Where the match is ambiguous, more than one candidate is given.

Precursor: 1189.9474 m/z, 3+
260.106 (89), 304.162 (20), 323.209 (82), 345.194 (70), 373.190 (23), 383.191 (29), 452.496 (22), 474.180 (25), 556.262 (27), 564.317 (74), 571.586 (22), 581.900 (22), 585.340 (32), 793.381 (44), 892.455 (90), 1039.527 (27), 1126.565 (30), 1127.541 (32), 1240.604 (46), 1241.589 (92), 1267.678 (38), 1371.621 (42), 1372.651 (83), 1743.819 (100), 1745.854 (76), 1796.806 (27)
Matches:
1) [+43.0058]-YKVLKQVHPDTGISSKAMGIMNSFVNDIFER | fairly confident
Chemical formula: C158H251N43O47S2
Calculated mass: 3566.8014 Da
Precursor mass error: +5.3 ppm
Intensity explained: 46%
Backbone bonds with an ion: 9 of 30
Neutral mass: 3566.820 Da
Stretches of unproven order: Y1-K16, A17-I20, N26-D27, I28-F29, E30-R31
Fragment matches:
- 260.11: internal AMG
- 304.16: y2
- 373.19: internal AMGI
- 564.32: y4
- 793.38: y6
- 892.46: y7
- 1039.53: y8
- 1126.57: y9
- 1240.60: y10
- 1371.62: y11
- 1743.82: y15

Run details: Sample origin: Homo sapiens. Conditions of this sample: material: colon mucosa biopsy; clinical group: rheumatoid arthritis, gastrointestinal healthy; method: label-free LC-MS/MS, Q Exactive Plus, positive DDA. Fragment ions were generated by HCD.